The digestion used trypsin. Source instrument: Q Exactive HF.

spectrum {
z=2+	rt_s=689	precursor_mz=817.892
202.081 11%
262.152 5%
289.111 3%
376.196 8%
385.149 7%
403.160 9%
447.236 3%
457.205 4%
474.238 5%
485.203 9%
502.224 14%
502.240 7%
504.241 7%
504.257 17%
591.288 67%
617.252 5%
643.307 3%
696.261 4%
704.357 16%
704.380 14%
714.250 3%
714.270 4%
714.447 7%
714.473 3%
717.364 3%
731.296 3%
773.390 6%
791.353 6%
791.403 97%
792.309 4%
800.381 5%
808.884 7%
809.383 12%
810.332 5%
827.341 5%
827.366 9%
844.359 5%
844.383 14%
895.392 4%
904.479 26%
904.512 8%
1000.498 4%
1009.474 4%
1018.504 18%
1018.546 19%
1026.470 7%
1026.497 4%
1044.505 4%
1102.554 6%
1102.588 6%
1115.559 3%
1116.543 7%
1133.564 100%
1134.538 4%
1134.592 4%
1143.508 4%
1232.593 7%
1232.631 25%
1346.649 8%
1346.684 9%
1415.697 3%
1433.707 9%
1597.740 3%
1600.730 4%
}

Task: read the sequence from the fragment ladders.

The neutral mass is 1633.769 Da for the 2+ precursor at m/z 817.892.

y series, read from the C-terminus, starting from water plus a proton (19.018):
y2 262.152: +243.134 = a mass that would fit D + K, or R + S
y3 376.196: +114.044 = N
y4 447.236: +71.040 = A
y5 504.257: +57.021 = G
y6 591.288: +87.031 = S
y7 704.380: +113.092 = L/I
y8 791.403: +87.023 = S
y9 904.479: +113.076 = L/I
y11 1133.564: +229.085 = a mass that would fit D + N
y12 1232.631: +99.067 = V
y14 1433.707: +201.076 = a mass that would fit N + S
Remainder from the last y ion to MH+: 201.07 = a mass that would fit N + S

For the b series, read from the N-terminus and start from a proton (1.007):
b2 202.081: +201.074 = a mass that would fit N + S
b3 289.111: +87.030 = S
b4 403.160: +114.049 = N
b5 502.224: +99.064 = V
b6 617.252: +115.028 = D
b7 731.296: +114.044 = N
b8 844.383: +113.087 = L/I
b10 1044.505: +200.122 = a mass that would fit L/I + S, or T + V

What the steps support is [gap 201.074]SNVDNLSLSGAN[gap 243.134]; they leave the rest open. L stands for leucine or isoleucine, which have the same mass.

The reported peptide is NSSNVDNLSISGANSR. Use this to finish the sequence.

201.074 Da is NS, whose residues add up to 201.075.
243.134 Da is SR, whose residues add up to 243.133.
Total: 1633.766 Da calculated, 1633.769 Da from the precursor.

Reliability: 99%
Peak labels: 202.081 -> b2, 262.152 -> y2, 289.111 -> b3, 376.196 -> y3, 385.149 -> b4-H2O, 403.160 -> b4, 447.236 -> y4, 485.203 -> b5-NH3, 502.224 -> b5, 504.257 -> y5, 591.288 -> y6, 617.252 -> b6, 704.380 -> y7, 714.270 -> b7-NH3, 717.364 -> y14^2, 731.296 -> b7, 773.390 -> y8-H2O, 791.403 -> y8, 808.884 -> p-H2O^2, 809.383 -> p-NH3^2, 827.341 -> b8-NH3, 844.383 -> b8, 904.479 -> y9, 1000.498 -> y10-H2O, 1018.546 -> y10, 1026.497 -> b10-H2O, 1044.505 -> b10, 1115.559 -> y11-H2O, 1116.543 -> y11-NH3, 1133.564 -> y11, 1232.631 -> y12, 1346.649 -> y13, 1415.697 -> y14-H2O, 1433.707 -> y14